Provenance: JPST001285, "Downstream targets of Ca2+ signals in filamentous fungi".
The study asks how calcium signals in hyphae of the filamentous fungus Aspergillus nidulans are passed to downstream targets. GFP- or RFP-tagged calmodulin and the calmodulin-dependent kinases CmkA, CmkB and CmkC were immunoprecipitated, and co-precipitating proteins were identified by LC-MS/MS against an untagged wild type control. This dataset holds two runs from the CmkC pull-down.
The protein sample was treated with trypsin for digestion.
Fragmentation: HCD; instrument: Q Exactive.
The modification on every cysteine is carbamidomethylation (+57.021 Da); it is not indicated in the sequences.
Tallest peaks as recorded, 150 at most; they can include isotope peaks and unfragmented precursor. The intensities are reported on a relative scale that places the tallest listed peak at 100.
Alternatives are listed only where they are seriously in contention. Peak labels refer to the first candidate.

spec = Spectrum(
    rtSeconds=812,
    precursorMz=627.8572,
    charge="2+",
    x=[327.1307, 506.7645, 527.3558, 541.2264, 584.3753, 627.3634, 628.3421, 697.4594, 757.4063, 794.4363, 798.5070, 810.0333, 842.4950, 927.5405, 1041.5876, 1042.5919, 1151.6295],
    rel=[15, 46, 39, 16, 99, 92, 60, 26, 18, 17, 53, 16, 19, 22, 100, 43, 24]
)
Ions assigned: 527.3558 y5, 584.3753 y6, 697.4594 y7, 798.5070 y8, 927.5405 y9, 1041.5876 y10, 541.2264 b5-NH3, 1042.5919 y10+i
Potential peptides:
- NVNETIGPAVIK 0.99
Calculated mass: 1253.6980 Da; Backbone bonds with an ion: 6 of 11; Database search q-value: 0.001; Observed mass: 1253.700 Da